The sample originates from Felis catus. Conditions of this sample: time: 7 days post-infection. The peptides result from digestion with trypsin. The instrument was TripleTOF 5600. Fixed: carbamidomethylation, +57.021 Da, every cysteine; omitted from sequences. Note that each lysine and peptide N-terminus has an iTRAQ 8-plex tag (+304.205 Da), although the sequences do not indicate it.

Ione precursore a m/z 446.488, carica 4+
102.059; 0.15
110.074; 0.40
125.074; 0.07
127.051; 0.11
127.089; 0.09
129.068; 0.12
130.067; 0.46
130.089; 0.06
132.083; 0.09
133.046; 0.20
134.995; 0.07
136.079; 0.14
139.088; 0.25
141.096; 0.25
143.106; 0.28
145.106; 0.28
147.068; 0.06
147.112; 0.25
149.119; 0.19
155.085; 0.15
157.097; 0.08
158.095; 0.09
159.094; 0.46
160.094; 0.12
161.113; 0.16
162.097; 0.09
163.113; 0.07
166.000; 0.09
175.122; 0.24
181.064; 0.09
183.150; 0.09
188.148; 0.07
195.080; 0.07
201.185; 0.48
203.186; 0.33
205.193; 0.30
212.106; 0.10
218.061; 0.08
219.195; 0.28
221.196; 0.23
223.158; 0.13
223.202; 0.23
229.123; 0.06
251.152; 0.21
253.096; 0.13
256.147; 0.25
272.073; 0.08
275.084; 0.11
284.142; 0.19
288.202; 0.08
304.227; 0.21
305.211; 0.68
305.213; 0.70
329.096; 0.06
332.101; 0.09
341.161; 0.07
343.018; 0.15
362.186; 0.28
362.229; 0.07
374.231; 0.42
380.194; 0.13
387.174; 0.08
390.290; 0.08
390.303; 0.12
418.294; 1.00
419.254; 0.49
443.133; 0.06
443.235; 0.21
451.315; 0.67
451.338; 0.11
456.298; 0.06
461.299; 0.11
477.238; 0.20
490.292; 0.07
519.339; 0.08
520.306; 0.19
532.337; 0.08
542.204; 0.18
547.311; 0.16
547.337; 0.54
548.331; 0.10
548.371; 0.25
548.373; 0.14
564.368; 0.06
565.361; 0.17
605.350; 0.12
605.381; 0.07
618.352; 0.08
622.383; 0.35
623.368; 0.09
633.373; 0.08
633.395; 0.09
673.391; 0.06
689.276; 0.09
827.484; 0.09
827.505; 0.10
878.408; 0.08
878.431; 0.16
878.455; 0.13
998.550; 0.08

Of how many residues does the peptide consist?
It contains 11 residues.

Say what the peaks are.
m/z 418.294: b1
m/z 305.211: whole tag
m/z 451.315: y1
m/z 547.337: b2
m/z 159.094: Imm-W
m/z 622.383: y3
m/z 565.361: y2
m/z 878.431: b6
m/z 390.303: a1
m/z 605.350: y3-17
m/z 548.331: y2-17
m/z 332.101: int CGGG
m/z 519.339: a2
m/z 341.161: int GPW

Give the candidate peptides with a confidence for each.
LECGGGPWGNK
Reliability: 99%

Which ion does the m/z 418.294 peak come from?
m/z 418.294 is labelled b1, which refers to the first residue (L), charge 1+.

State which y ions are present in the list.
y1, y2 and y3.